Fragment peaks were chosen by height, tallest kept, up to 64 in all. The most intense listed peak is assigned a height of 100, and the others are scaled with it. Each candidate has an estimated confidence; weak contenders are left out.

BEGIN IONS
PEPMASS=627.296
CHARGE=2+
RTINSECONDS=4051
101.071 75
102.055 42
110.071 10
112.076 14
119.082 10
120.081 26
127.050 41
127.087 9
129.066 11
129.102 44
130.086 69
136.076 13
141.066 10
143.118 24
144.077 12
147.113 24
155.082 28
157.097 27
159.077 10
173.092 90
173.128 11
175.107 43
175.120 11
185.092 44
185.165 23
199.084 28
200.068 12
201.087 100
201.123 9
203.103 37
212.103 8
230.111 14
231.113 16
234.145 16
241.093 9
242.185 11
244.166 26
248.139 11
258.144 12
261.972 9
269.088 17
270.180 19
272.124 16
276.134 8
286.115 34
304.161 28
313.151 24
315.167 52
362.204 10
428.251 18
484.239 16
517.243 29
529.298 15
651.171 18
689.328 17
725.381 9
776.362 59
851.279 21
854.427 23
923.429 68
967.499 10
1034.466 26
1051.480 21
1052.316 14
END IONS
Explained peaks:
* 101.071 = Q immonium
* 130.086 = y1-NH3
* 923.429 = y8
* 776.362 = y7
* 315.167 = y3
* 185.092 = b2-H2O
* 129.102 = y1-H2O
* 175.107 = a2
* 203.103 = b2
* 517.243 = y9-H2O++
* 120.081 = F immonium
* 1034.466 = y9-NH3
* 147.113 = y1
* 313.151 = b3-H2O
* 1051.480 = y9
* 428.251 = y4
* 689.328 = y6
* 529.298 = y5
* 258.144 = y2
Leading candidate: TTQFSC[+57.0215]TLGE[-18.0106]K, probability 0.90
Modified residues: carbamidomethylation on C6 and dehydration on E10; Elemental formula: C53H84N14O19S; Bonds covered: 9 of 10; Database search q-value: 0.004; Source protein: Fatty acid-binding protein 5 (FABP5, Q01469); Protein positions: 62-72; Measured neutral mass: 1252.577 Da; Stretches of unproven order: none

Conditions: The biological source of the sample is Homo sapiens. The study evaluates tape stripping of the stratum corneum as a non-invasive way to profile the skin proteome in actinic keratosis. Tape strips from lesional and normal skin of five patients were analysed by label-free LC-MS/MS, each in two technical replicate injections. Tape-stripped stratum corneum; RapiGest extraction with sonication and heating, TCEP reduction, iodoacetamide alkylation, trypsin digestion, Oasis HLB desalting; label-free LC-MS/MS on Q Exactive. Recorded for this sample: material: skin stratum corneum (tape strip); clinical group: actinic keratosis lesion. Digestion enzyme: trypsin. Fragment spectra were generated by HCD and measured on Q Exactive.